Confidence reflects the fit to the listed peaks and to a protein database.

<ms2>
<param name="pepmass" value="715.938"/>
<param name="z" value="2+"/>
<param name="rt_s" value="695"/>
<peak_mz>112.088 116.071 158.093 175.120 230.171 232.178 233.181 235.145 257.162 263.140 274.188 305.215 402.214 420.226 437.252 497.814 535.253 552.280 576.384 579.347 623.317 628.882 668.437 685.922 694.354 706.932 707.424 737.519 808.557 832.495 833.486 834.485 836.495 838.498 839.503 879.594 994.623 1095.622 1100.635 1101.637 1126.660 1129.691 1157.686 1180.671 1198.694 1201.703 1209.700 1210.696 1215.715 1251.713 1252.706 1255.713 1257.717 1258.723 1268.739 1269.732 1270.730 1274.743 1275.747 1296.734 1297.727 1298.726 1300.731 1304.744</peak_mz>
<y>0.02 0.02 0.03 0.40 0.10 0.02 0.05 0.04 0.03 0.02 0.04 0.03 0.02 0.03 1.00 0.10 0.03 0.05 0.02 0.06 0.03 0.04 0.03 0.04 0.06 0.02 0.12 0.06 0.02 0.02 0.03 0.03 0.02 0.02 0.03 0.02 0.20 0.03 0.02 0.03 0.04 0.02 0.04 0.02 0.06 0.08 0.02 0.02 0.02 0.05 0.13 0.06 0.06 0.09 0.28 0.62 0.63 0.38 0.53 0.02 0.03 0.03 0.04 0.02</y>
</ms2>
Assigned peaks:
175.120 y1 +R
274.188 y2 +V
437.252 y3 +Y
552.280 y4 +D
623.317 y5 +A
694.354 y6 +A
737.519 b1 +[TMTpro]-K[TMTpro]
808.557 b2 +A
879.594 b3 +A
994.623 b4 +D
497.814 b4++
1157.686 b5 +Y
579.347 b5++
628.882 b6++ +V
158.093 y1-NH3
257.162 y2-NH3
420.226 y3-NH3
535.253 y4-NH3
1129.691 a5
706.932 precursor-H2O++
707.424 precursor-NH3++
112.088 Imm-R-NH3
305.215 whole tag
Call: [TMTpro]-K[TMTpro]AADYVR (99%)
Monoisotopic mass: 1429.8538 Da
Matched intensity: 39%
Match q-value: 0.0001
Protein: Mitochondrial pyruvate carrier 1 (Mpc1, P63030)
Residues: 8-14
Taxon: Mus musculus
Order taken from the database: none

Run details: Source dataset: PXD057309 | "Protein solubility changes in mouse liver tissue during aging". The analysed material came from Mus musculus. Sample details: run type: fraction series; material: liver; fraction: 48. Proteolysis was carried out with trypsin. The fragmentation method was HCD, and the measurements were made on Orbitrap Exploris 480.